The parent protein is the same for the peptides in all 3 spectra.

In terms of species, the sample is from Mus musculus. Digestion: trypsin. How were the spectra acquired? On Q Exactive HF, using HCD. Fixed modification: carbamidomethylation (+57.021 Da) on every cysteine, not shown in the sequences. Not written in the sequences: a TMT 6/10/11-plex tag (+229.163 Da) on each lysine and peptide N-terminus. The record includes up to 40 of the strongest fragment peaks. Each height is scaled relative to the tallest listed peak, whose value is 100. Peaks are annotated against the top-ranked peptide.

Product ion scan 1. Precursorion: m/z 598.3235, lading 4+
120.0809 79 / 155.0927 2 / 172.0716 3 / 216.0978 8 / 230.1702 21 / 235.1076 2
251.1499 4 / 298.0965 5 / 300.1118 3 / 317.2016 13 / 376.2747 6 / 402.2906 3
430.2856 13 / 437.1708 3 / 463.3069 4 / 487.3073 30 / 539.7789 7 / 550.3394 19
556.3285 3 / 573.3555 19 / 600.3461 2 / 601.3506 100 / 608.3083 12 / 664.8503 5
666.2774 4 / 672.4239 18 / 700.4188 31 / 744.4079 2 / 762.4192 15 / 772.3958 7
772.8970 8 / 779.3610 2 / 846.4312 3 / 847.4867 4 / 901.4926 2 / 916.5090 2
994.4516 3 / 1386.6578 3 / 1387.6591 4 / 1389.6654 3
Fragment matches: 120.0809 = immonium F, 172.0716 = internal GN, 216.0978 = internal SQ, 230.1702 = whole tag, 235.1076 = internal FS, 251.1499 = internal IH, 298.0965 = internal HC, 317.2016 = b1, 376.2747 = y1, 402.2906 = a2, 430.2856 = b2, 463.3069 = y2, 487.3073 = b3, 539.7789 = y7++, 550.3394 = y3, 573.3555 = a4, 601.3506 = b4, 608.3083 = y8++, 664.8503 = y9++, 672.4239 = a5, 700.4188 = b5, 744.4079 = y5-H2O, 762.4192 = y5, 772.3958 = y11++, 772.8970 = y11++ iso1, 847.4867 = b6, 901.4926 = y6-NH3, 916.5090 = b7-H2O
Suggested sequence: SLGNVFSQIHCRPDSSK
Conf.: very strong

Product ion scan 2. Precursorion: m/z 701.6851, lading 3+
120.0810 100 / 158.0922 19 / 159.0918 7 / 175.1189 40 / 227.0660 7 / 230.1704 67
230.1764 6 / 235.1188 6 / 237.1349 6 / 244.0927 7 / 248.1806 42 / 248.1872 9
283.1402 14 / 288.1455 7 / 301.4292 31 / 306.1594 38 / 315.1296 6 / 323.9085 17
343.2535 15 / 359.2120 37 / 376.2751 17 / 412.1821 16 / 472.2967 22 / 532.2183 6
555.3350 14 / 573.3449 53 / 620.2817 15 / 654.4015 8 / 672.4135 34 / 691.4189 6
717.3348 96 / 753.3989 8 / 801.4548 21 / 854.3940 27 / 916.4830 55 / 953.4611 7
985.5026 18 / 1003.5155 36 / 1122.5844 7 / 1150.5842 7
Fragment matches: 120.0810 = immonium F, 158.0922 = y1-NH3, 175.1189 = y1, 230.1704 = whole tag, 235.1188 = internal HP, 237.1349 = internal VH, 244.0927 = internal NE, 283.1402 = internal PAN, 306.1594 = y2, 315.1296 = internal ANE, 359.2120 = b1, 412.1821 = internal PANE, 472.2967 = b2, 532.2183 = y4-NH3, 555.3350 = b3-H2O, 573.3449 = b3, 620.2817 = y5, 654.4015 = b4-H2O, 672.4135 = b4, 717.3348 = y6, 801.4548 = b5, 854.3940 = y7, 916.4830 = b6, 953.4611 = y8, 985.5026 = b7-H2O, 1003.5155 = b7, 1122.5844 = a8, 1150.5842 = b8
Suggested sequence: EITVEDSFVHPANEMR
Conf.: very strong

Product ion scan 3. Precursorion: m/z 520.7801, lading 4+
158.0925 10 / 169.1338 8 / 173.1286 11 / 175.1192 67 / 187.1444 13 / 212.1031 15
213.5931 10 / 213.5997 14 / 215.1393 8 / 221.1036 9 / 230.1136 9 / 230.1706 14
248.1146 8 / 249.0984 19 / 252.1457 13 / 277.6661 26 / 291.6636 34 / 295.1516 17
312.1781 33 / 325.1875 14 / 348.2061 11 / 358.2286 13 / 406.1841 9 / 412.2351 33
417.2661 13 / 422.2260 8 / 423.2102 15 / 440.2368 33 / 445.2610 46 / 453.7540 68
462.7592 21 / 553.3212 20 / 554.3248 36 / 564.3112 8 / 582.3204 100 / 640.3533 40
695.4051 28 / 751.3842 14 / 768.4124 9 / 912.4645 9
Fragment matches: 158.0925 = y1-NH3, 175.1192 = y1, 187.1444 = internal TL-CO, 212.1031 = internal QT-H2O, 215.1393 = internal TL, 230.1136 = internal QT, 230.1706 = whole tag, 291.6636 = b4++, 295.1516 = y2-NH3, 312.1781 = y2, 348.2061 = b5++, 358.2286 = b2, 412.2351 = b6++, 417.2661 = a3, 422.2260 = y3-H2O, 423.2102 = y3-NH3, 440.2368 = y3, 445.2610 = b3, 453.7540 = b7-H2O++, 462.7592 = b7++, 553.3212 = y4, 554.3248 = a4, 564.3112 = b4-H2O, 582.3204 = b4, 640.3533 = y5, 695.4051 = b5, 751.3842 = y6-NH3, 768.4124 = y6, 912.4645 = y8
Suggested sequence: AGSHIQTLMGSQSLQHR
Conf.: very strong

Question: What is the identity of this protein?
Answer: Leucine-rich repeat-containing protein 7 (Lrrc7, Q80TE7).

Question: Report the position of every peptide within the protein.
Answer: EITVEDSFVHPANEMR (623-638), SLGNVFSQIHCRPDSSK (904-920), AGSHIQTLMGSQSLQHR (1326-1342).

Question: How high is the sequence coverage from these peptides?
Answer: covered=50; length=1490 residues; coverage=3%